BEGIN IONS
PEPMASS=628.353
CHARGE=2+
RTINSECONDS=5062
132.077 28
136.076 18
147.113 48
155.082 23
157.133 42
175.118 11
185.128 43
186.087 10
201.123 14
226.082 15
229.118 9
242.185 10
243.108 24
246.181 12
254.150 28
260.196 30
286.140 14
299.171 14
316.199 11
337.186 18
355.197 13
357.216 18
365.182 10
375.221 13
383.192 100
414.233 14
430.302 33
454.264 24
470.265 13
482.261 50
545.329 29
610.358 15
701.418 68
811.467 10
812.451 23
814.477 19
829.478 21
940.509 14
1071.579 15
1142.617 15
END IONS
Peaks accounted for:
y1: 147.113
a2: 157.133
b2: 185.128
internal-AN: 186.087
y2-H2O: 242.185
internal-NQ: 243.108
y2: 260.196
internal-DGI: 286.140
b3: 299.171
y4: 430.302
y9-H2O²⁺: 470.265
y5: 545.329
y7: 701.418
y8-H2O: 811.467
y8-NH3: 812.451
y8: 829.478
y9-NH3: 940.509
y10: 1071.579
y11: 1142.617
Rank 1: IANQQGVDGIIK
Confidence: high, 99%
PTMs: none | Chemical formula: C54H94N16O18 | Calculated monoisotopic mass: 1254.6932 Da | Bonds covered: 9 of 11 | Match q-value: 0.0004 | Protein's organism: Cupriavidus metallidurans | Residues whose order the peaks leave open: G6-V7, G9-I10

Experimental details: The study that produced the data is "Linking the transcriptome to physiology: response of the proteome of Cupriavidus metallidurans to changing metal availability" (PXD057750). The material is from Cupriavidus metallidurans CH34. Sample conditions: medium: Tris-buffered mineral salt medium with sodium gluconate. Proteolysis was carried out with trypsin. Note that the data were acquired on Orbitrap Exploris 480 with HCD fragmentation.